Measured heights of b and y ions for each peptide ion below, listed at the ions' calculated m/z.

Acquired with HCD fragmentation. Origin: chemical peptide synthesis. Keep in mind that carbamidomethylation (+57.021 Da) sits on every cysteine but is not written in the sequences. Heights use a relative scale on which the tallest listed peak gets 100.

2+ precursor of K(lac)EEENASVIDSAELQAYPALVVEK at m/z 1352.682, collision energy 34
147.113 11% y_1 / 276.155 14% y_2 / 330.166 28% b_2 / 375.224 24% y_3 /
459.209 27% b_3 / 474.292 18% y_4 / 587.376 15% y_5 / 588.251 15% b_4 /
702.294 8% b_5 / 755.466 100% y_7 / 773.331 16% b_6 / 918.529 26% y_8 /
989.567 19% y_9 / 1117.625 8% y_10 / 1230.709 13% y_11 / 1359.752 9% y_12 /
1517.821 10% y_14 / 1632.848 9% y_15 / 1745.932 11% y_16

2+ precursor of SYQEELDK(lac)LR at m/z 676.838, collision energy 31
175.119 100% y_1 / 251.103 14% b_2 / 288.203 16% y_2 / 379.161 9% b_3 /
423.240 1% y_6++ / 488.319 11% y_3 / 508.204 4% b_4 / 533.240 2% b_8++ /
603.346 19% y_4 / 633.322 3% y_9++ / 716.430 15% y_5 / 750.330 1% b_6 /
845.473 27% y_6 / 974.515 24% y_7 / 1102.574 20% y_8

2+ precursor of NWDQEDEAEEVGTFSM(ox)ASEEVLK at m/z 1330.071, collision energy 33
147.113 28% y_1 / 260.197 35% y_2 / 301.130 100% b_2 / 359.265 28% y_3 /
416.156 52% b_3 / 488.308 42% y_4 / 544.215 25% b_4 / 617.350 23% y_5 /
673.258 27% b_5 / 704.383 48% y_6 / 775.420 39% y_7 / 788.285 17% b_6 /
917.327 16% b_7 / 988.364 14% b_8 / 1009.487 34% y_9 / 1156.555 22% y_10 /
1257.603 17% y_11 / 1314.625 70% y_12 / 1542.736 23% y_14

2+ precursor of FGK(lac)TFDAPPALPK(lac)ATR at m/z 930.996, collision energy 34
175.119 17% y_1 / 205.097 2% b_2 / 347.204 2% y_3 / 405.213 30% b_3 /
506.261 6% b_4 / 511.803 7% y_9++ / 644.373 21% y_5 / 653.329 2% b_5 /
757.457 6% y_6 / 768.356 2% b_6 / 828.494 3% y_7 / 925.547 14% y_8 /
1022.599 100% y_9 / 1093.636 31% y_10 / 1208.663 19% y_11 / 1355.732 14% y_12 /
1456.779 11% y_13

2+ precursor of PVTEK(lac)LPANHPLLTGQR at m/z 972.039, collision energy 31
175.119 18% y_1 / 197.128 15% b_2 / 298.176 16% b_3 / 303.178 2% y_2 /
360.199 7% y_3 / 427.219 21% b_4 / 461.247 11% y_4 / 553.807 1% y_10++ /
574.331 6% y_5 / 580.309 2% b_10++ / 602.333 7% y_11++ / 627.335 27% b_5 /
658.875 1% y_12++ / 687.415 3% y_6 / 740.419 14% b_6 / 758.933 3% y_13++ /
784.468 38% y_7 / 823.455 3% y_14++ / 873.979 9% y_15++ / 921.526 11% y_8 /
923.513 2% y_16++ / 1022.552 1% b_9 / 1035.569 6% y_9 / 1106.607 3% y_10 /
1159.611 10% b_10 / 1203.659 100% y_11 / 1316.743 11% y_12 / 1369.747 1% b_12 /
1516.859 2% y_13 / 1583.879 1% b_14 / 1746.950 1% y_15

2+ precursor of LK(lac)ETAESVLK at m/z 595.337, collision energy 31
147.113 28% y_1 / 260.197 17% y_2 / 314.207 56% b_2 / 323.692 1% y_6++ /
359.265 5% y_3 / 416.208 2% b_7++ / 443.250 15% b_3 / 446.297 13% y_4 /
465.743 1% b_8++ / 522.285 1% b_9++ / 538.795 23% y_9++ / 544.298 1% b_4 /
575.340 6% y_5 / 646.377 13% y_6 / 744.377 4% b_6 / 747.425 45% y_7 /
831.409 1% b_7 / 876.467 100% y_8 / 1076.583 18% y_9

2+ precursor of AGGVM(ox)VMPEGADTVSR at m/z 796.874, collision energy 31
129.066 3% b_2 / 175.119 65% y_1 / 186.087 18% b_3 / 262.151 11% y_2 /
285.156 31% b_4 / 361.219 2% y_3 / 432.191 16% b_5 / 462.267 7% y_4 /
466.228 6% y_9++ / 531.260 13% b_6 / 531.748 4% y_10++ / 577.294 2% y_5 /
648.331 1% y_6 / 654.800 3% y_12++ / 704.334 6% y_13++ / 705.353 15% y_7 /
834.395 12% y_8 / 931.448 100% y_9 / 1062.488 42% y_10 / 1161.557 12% y_11 /
1308.592 4% y_12

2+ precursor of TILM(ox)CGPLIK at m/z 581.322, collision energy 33
147.113 94% y_1 / 215.139 100% b_2 / 260.197 28% y_2 / 373.281 7% y_3 /
470.334 28% y_4 / 527.355 37% y_5

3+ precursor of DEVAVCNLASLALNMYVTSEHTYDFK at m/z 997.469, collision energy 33
147.113 17% y_1 / 245.077 100% b_2 / 294.181 17% y_2 / 344.145 73% b_3 /
409.208 5% y_3 / 415.182 41% b_4 / 514.251 9% b_5 / 572.271 9% y_4 /
673.319 11% y_5 / 810.378 15% y_6 / 901.408 5% b_8 / 1026.453 16% y_8 /
1127.500 26% y_9 / 1226.569 18% y_10 / 1389.632 17% y_11 / 1520.673 9% y_12 /
1634.716 15% y_13 / 1747.800 9% y_14 / 1818.837 7% y_15

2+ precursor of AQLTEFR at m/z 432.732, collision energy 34
175.119 45% y_1 / 200.103 47% b_2 / 322.187 48% y_2 / 451.230 10% y_3 /
552.278 45% y_4 / 665.362 100% y_5 / 793.420 2% y_6